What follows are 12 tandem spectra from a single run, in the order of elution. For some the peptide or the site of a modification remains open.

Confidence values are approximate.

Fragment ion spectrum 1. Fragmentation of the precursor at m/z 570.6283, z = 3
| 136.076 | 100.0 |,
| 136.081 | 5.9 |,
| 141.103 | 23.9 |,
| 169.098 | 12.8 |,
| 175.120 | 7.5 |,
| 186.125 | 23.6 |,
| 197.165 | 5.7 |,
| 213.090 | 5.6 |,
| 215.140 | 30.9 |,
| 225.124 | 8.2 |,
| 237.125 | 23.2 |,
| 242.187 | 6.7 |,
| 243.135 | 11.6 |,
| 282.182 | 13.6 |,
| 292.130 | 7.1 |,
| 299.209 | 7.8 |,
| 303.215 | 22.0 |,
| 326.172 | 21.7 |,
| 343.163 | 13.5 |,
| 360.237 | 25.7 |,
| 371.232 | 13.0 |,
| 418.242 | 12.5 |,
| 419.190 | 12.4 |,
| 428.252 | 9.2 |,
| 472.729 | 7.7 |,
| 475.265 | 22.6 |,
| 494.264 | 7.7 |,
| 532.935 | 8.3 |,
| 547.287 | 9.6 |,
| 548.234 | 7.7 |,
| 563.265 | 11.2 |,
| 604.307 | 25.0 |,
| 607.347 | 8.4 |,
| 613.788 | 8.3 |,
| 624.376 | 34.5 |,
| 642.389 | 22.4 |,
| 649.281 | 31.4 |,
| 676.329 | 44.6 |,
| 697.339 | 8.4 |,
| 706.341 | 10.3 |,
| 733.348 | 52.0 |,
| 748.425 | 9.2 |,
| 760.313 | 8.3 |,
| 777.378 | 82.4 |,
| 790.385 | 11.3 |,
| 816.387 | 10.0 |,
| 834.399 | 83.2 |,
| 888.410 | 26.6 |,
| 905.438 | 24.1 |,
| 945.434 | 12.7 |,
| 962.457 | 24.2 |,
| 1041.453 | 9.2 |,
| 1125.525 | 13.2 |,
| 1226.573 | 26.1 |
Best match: IKELTYQTEEDRK(cam) - 30%; or IKELTYQTEE(cam)DRK - 15%; or IKELTYQTEED(cam)RK - 10%; or IKELTYQTE(cam)EDRK - 10%
Interpreted peaks, assuming the first: imm. Y = 136.076, y6+ = 834.399, y5+ = 733.348, LT internal = 215.140, y9+ = 1226.573, y2+ = 360.237, y4+ = 604.307, y7+ = 962.457, y1-H2O+ = 186.125, y3+ = 475.265, y8+ = 1125.525, b3+ = 371.232, y7-NH3+ = 945.434, EL internal = 243.135, y12-NH3++ = 790.385, y8++ = 563.265, y6-H2O+ = 816.387, b6+ = 748.425, y9++ = 613.788, y12+++ = 532.935, EL-H2O internal = 225.124, y7-H2O++ = 472.729, YQ internal = 292.130, b2+ = 242.187

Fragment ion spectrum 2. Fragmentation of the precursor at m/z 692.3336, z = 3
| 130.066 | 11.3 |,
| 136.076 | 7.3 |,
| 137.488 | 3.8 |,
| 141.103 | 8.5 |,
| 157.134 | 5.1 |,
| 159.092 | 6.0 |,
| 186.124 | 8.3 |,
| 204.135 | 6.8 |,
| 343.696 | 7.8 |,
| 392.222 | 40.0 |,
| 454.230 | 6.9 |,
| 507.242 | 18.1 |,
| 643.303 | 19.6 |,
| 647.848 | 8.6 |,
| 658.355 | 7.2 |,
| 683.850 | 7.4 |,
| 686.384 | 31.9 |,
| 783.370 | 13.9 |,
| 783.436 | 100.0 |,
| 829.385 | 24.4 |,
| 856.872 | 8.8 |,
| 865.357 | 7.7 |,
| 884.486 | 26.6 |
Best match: (cam)-KAAADEWTTC(cam)TPPSGLQGK - 35%
Interpreted peaks: y8+ = 783.436, y8++ = 392.222, y7+ = 686.384, y9+ = 884.486, b7+ = 829.385, b6+ = 643.303, b9-H2O++ = 507.242, b1+ = 186.124, y7++ = 343.696, y2+ = 204.135, imm. W = 159.092

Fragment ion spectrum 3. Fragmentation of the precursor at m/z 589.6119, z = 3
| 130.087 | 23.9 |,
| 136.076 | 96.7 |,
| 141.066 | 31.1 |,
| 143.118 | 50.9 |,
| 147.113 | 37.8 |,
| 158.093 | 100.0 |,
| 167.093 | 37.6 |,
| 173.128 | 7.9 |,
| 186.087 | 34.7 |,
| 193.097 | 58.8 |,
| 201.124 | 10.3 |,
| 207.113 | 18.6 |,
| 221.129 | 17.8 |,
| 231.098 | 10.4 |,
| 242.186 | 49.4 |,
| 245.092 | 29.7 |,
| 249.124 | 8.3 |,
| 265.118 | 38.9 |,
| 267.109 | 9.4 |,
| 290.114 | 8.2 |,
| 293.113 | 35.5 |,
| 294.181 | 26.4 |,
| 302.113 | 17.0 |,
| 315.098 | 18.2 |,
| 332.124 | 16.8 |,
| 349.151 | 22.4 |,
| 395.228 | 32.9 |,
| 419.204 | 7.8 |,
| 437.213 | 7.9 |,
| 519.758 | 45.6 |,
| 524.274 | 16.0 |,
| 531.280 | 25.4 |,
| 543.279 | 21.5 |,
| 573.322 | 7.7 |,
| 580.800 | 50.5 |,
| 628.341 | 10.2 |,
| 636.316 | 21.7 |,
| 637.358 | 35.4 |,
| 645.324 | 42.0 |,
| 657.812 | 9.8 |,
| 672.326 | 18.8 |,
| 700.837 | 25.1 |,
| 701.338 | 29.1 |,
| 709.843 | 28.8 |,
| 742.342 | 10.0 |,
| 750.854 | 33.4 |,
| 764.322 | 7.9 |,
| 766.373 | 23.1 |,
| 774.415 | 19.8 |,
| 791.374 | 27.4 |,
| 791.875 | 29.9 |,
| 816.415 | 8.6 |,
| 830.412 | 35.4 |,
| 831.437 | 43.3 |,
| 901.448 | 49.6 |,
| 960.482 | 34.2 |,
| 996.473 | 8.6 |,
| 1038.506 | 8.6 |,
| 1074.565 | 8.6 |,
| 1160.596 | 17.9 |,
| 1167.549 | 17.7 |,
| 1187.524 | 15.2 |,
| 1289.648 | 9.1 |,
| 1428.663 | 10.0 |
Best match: NAYEESLEH(cam)LETFK - 65%; or NAYEESLE(cam)HLETFK - 10%
Interpreted peaks, assuming the first: a2+ = 158.093, imm. Y = 136.076, y9++ = 580.800, y6+ = 831.437, y10++ = 645.324, YE-CO internal = 265.118, y1+ = 147.113, YE internal = 293.113, y5+ = 637.358, b2+ = 186.087, y7+ = 960.482, y3+ = 395.228, y12++ isotope = 791.875, y11-NH3++ = 701.338, y11++ = 709.843, y12++ = 791.374, y2+ = 294.181, y11-H2O++ = 700.837, y1-NH3+ = 130.087, b3+ = 349.151, y10-H2O++ = 636.316, y9+ = 1160.596, TF-CO internal = 221.129, b3-NH3+ = 332.124, y4+ = 524.274, ET internal = 231.098, SL internal = 201.124, y10+ = 1289.648, TF internal = 249.124, SL-CO internal = 173.128, LEH(cam) internal = 437.213, LEH(cam)-H2O internal = 419.204

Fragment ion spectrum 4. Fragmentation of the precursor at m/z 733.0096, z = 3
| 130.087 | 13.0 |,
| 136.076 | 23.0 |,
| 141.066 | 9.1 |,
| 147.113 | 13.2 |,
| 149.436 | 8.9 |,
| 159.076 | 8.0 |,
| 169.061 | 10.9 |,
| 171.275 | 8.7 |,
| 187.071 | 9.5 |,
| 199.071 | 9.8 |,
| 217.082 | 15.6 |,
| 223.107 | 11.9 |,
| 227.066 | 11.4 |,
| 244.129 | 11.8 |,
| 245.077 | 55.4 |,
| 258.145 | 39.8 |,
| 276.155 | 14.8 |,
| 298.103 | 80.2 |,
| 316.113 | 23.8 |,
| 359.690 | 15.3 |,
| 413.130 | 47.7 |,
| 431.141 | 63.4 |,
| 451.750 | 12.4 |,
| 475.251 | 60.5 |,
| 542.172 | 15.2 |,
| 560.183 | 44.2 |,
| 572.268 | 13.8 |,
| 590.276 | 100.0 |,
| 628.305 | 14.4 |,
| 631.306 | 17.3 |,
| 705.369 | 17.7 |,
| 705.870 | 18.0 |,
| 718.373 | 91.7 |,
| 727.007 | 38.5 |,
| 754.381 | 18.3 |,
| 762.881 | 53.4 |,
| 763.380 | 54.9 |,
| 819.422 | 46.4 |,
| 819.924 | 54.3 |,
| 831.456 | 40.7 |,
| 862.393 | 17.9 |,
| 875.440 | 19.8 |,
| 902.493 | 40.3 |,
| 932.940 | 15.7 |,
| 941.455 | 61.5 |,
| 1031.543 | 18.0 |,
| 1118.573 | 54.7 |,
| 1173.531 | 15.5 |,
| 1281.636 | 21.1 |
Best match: (fo)-GTEDELDKYSEALKDAQEK - 85%
Modifications: formylation on the N-terminus
Elemental formula: C92H145N23O39
Mass error: -0.0 ppm
Bond coverage: 16 of 18
Order taken from the database: G1-T2, A16-Q17
Interpreted peaks: y5+ = 590.276, y6+ = 718.373, b3-H2O+ = 298.103, b4+ = 431.141, y16++ = 941.455, y4+ = 475.251, ED internal = 245.077, y13++ isotope = 763.380, y10+ = 1118.573, y14++ isotope = 819.924, y13++ = 762.881, b4-H2O+ = 413.130, y14++ = 819.422, b5+ = 560.183, y7+ = 831.456, y8+ = 902.493, y2-H2O+ = 258.145, parent-H2O+++ = 727.007, b3+ = 316.113, imm. Y = 136.076, y11+ = 1281.636, y12++ isotope = 705.870, y9+ = 1031.543, y12++ = 705.369, y16-NH3++ = 932.940, SE internal = 217.082, y6++ = 359.690, b5-H2O+ = 542.172, y2+ = 276.155, y5-H2O+ = 572.268, y1+ = 147.113, y1-NH3+ = 130.087, y8++ = 451.750, DK internal = 244.129, ED-H2O internal = 227.066, b2-H2O+ = 169.061, SE-H2O internal = 199.071, b2+ = 187.071, a2+ = 159.076

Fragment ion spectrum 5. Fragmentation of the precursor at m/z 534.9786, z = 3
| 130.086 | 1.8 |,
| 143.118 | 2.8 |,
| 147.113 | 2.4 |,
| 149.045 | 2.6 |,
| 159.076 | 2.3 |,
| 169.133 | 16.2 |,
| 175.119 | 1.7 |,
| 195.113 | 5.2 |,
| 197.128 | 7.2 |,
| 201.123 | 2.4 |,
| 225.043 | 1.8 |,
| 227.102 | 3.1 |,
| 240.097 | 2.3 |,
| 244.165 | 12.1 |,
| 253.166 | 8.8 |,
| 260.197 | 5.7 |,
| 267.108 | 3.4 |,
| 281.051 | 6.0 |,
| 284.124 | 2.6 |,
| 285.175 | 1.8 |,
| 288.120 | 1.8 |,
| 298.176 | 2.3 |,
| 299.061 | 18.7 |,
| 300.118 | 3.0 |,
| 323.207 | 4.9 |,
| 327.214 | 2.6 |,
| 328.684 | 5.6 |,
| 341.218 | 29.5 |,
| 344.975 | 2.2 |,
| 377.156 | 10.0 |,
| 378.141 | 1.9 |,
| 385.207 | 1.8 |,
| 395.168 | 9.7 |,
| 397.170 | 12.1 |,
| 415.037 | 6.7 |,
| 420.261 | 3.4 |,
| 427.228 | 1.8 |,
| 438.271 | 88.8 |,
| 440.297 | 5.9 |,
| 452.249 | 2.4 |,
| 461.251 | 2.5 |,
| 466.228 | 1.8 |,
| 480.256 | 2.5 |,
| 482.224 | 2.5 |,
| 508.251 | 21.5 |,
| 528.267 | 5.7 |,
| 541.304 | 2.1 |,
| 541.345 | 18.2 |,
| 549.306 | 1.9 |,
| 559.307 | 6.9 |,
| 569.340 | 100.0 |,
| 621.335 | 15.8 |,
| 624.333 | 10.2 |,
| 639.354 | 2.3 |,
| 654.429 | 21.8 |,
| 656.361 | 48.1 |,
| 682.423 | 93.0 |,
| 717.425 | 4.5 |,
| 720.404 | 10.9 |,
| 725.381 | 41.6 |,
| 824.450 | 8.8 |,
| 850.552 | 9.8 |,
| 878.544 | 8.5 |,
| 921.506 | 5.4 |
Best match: (cam)-LRLEIPVTGEPPPK - 70%
Interpreted peaks: b4+ = 569.340, b5+ = 682.423, y4+ = 438.271, y7+ = 725.381, y3+ = 341.218, a5+ = 654.429, a4+ = 541.345, PV-CO internal = 169.133, y2+ = 244.165, b13-NH3++ = 720.404, y6+ = 624.333, a7+ = 850.552, y8+ = 824.450, b7+ = 878.544, PV internal = 197.128, b3+ = 440.297, y9+ = 921.506, PP internal = 195.113, y3-H2O+ = 323.207, y4-H2O+ = 420.261, EP internal = 227.102, a1+ = 143.118, GEP internal = 284.124, b2+ = 327.214, y9++ = 461.251, y9-H2O++ = 452.249, y1+ = 147.113, VT internal = 201.123, TG internal = 159.076, PVT internal = 298.176, y5-H2O+ = 549.306, TGE internal = 288.120, b4++ = 285.175, y1-NH3+ = 130.086

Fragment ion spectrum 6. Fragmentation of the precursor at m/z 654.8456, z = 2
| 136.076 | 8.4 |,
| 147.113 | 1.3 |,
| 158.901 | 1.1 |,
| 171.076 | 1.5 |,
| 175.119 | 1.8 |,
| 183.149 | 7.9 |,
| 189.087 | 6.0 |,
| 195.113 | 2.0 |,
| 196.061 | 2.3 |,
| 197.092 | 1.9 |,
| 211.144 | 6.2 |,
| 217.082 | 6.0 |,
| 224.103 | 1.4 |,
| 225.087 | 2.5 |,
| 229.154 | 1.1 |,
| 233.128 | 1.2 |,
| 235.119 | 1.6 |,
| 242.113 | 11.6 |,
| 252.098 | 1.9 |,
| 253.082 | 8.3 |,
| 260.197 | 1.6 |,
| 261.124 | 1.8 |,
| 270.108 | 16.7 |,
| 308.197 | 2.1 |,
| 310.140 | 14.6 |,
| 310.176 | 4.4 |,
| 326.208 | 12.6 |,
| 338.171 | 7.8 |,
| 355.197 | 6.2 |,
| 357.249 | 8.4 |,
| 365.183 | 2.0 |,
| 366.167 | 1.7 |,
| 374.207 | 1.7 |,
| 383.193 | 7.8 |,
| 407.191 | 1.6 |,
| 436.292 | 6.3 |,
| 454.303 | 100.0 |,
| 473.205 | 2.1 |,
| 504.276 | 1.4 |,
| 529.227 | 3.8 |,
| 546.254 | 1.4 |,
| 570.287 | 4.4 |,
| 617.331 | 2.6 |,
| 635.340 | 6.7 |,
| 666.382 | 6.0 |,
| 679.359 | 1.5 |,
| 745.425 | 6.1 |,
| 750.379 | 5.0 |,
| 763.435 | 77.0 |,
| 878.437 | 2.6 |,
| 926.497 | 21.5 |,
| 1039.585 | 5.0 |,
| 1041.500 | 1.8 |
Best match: (cam)-DPIYPPDPPIK - 30%; or D(cam)PIYPPDPPIK - 25%
Interpreted peaks, assuming the first: y4+ = 454.303, y7+ = 763.435, y8+ = 926.497, b2+ = 270.108, PPD internal = 310.140, a2+ = 242.113, y3+ = 357.249, imm. Y = 136.076, PI-CO internal = 183.149, b3+ = 383.193, y4-H2O+ = 436.292, PI internal = 211.144, a3+ = 355.197, y7-H2O+ = 745.425, y6+ = 666.382, y9+ = 1039.585, PPDPPI internal = 617.331, PPI internal = 308.197, YPPD internal = 473.205, b3-H2O+ = 365.183, PP internal = 195.113, b2-H2O+ = 252.098, YP internal = 261.124, PIY internal = 374.207, PPDP internal = 407.191, y2+ = 260.197, b4+ = 546.254, y1+ = 147.113, YP-CO internal = 233.128

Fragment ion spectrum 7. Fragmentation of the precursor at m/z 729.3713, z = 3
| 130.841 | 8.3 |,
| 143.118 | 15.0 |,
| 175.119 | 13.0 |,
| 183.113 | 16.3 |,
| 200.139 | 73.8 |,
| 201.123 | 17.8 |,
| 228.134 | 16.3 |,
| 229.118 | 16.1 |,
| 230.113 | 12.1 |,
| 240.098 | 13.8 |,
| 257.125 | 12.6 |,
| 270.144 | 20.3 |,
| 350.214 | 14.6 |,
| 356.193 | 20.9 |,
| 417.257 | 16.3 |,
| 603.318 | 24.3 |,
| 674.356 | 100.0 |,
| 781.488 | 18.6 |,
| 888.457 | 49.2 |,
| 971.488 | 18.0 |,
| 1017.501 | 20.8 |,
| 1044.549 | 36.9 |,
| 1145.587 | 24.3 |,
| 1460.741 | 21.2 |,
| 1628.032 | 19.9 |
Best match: NLQQEISDLTEQIAE(cam)GGKR - 70%; or NLQQEISDLTEQIAEGGK(cam)R - 5%
Interpreted peaks, assuming the first: y6+ = 674.356, a2+ = 200.139, y9+ = 1044.549, y5+ = 603.318, y10+ = 1145.587, y13+ = 1460.741, b3+ = 356.193, y17-NH3++ = 971.488, IS internal = 201.123, b2+ = 228.134, y4+ = 417.257, IS-H2O internal = 183.113, DL internal = 229.118, y1+ = 175.119, QQ internal = 257.125

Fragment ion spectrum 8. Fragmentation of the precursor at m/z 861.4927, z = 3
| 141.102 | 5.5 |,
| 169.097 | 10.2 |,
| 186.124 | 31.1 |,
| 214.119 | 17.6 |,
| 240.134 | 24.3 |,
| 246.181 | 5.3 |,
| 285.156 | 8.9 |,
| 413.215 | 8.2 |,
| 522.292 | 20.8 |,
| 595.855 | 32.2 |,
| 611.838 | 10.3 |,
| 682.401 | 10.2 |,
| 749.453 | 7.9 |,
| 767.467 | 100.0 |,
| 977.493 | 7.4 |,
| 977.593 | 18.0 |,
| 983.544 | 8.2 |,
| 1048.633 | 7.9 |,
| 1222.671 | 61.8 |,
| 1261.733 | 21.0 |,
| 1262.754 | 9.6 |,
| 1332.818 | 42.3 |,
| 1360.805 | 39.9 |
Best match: (cam)-GVAGALRPLLQGAVPAASEPPVLDVK - 35%
Interpreted peaks: y7+ = 767.467, y12+ = 1222.671, a14+ = 1332.818, b14+ = 1360.805, b12++ = 595.855, a2+ = 186.124, PAA internal = 240.134, b13+ = 1261.733, PPVLD internal = 522.292, b2+ = 214.119, y12++ = 611.838, b7+ = 682.401, PA internal = 169.097, b3+ = 285.156, b5+ = 413.215, y9+ = 983.544, y7-H2O+ = 749.453, PA-CO internal = 141.102, y2+ = 246.181

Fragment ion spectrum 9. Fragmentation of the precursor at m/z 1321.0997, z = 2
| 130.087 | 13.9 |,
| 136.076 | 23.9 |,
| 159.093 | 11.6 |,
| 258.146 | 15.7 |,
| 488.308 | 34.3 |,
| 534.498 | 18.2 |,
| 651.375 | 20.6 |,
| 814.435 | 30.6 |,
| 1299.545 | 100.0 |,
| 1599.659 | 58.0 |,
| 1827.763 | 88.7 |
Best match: C(cam)SLSWGRPQ(-nh3)EDGGADIDYYIVEK - 35%
Interpreted peaks: b11+ = 1299.545, b17+ = 1827.763, b15+ = 1599.659, y4+ = 488.308, y6+ = 814.435, imm. Y = 136.076, y5+ = 651.375, y2-H2O+ = 258.146, y1-NH3+ = 130.087, imm. W = 159.093

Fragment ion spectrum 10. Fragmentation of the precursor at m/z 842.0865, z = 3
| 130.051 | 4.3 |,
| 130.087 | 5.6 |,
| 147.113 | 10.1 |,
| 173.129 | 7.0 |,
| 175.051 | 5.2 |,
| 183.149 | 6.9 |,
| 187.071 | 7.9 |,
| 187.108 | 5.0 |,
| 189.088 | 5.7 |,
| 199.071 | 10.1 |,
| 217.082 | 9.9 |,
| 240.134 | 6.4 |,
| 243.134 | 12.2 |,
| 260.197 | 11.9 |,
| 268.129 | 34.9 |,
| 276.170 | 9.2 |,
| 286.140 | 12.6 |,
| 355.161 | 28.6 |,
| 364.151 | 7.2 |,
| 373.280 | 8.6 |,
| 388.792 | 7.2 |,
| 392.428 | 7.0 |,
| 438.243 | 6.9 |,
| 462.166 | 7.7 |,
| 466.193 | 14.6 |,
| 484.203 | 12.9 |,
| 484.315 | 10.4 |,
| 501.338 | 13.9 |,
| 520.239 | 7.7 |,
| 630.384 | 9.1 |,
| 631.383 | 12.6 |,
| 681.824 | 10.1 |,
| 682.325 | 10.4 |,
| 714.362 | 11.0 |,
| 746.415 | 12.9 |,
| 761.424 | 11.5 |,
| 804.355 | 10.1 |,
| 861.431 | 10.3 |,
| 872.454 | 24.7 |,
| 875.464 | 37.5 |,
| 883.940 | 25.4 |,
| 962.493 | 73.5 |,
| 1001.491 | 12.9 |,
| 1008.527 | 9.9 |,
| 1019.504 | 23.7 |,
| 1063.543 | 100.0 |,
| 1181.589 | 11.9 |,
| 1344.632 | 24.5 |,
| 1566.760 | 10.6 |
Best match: EK(fo)SEFKLELDDVTSNMEQIIK - 85%
Modifications: formylation on K2
Elemental formula: C109H178N26O40S
Mass error: -1.5 ppm
Bond coverage: 12 of 20
Order taken from the database: E1-K2, S3-E8, L9-D11
Interpreted peaks: y9+ = 1063.543, y8+ = 962.493, y7+ = 875.464, b2-H2O+ = 268.129, b3-H2O+ = 355.161, b7-H2O+ = 872.454, b11-H2O+ = 1344.632, b8+ = 1019.504, y4+ = 501.338, b4-H2O+ = 484.203, b8-H2O+ = 1001.491, b2+ = 286.140, LE internal = 243.134, y2+ = 260.197, y6+ = 761.424, y4-NH3+ = 484.315, b11++ isotope = 682.325, b11++ = 681.824, SE-H2O internal = 199.071, y1+ = 147.113, SE internal = 217.082, FK internal = 276.170, y5+ = 630.384, y3+ = 373.280, K(fo)SEF internal = 520.239, SNME internal = 462.166, SEF internal = 364.151, TS internal = 189.088, y1-NH3+ = 130.087

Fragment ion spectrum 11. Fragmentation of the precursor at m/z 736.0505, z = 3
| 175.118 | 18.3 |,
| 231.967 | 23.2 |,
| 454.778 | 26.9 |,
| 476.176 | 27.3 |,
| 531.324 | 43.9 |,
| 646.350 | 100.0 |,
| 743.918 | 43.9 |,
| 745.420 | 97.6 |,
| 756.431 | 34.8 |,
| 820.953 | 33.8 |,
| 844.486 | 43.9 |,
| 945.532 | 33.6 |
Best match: DTFTTPGPPYALTVVDVTK(fo)R - 40%
Interpreted peaks: y5+ = 646.350, y6+ = 745.420, y4+ = 531.324, y7+ = 844.486, y13++ = 743.918, y15++ = 820.953, y8+ = 945.532, y1+ = 175.118

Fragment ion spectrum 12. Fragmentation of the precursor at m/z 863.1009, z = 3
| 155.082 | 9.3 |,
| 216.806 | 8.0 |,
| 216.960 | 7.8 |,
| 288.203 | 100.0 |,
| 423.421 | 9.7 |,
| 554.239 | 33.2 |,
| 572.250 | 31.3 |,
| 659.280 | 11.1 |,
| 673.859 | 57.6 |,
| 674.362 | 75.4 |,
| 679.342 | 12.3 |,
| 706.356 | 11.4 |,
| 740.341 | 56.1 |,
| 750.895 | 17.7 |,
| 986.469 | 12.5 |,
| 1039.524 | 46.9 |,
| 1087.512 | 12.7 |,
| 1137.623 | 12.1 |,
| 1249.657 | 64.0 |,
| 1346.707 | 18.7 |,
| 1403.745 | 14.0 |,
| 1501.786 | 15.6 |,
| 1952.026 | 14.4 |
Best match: (cam)-APC(cam)SVSVLDTPGPPINFVFEDIR - 40%
Interpreted peaks: y2+ = 288.203, y11++ isotope = 674.362, y10+ = 1249.657, y11++ = 673.859, b7-H2O+ = 740.341, y8+ = 1039.524, b5-H2O+ = 554.239, b5+ = 572.250, y11+ = 1346.707, y13++ = 750.895, y12+ = 1403.745, b10+ = 1087.512, b9+ = 986.469, y5+ = 679.342, b6+ = 659.280, PG internal = 155.082

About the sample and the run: Sample: Mus musculus. The study examines homozygous knock-in mice carrying the myofibrillar myopathy-associated filamin C p.W2711X truncation to uncover mechanisms of sarcomeric lesion formation. Type I and type II fibers were laser-microdissected from soleus muscle of homozygous and wild-type mice and compared by label-free spectral-counting proteomics. Laser microdissection of type I and II soleus fiber sarcoplasm; formic acid lysis, reduction/alkylation, tryptic digestion; ~200 ng peptides on UltiMate 3000 nano LC coupled to Q Exactive, label-free DDA; Mascot search, spectral counting. Digestion enzyme: trypsin. Instrument = Q Exactive.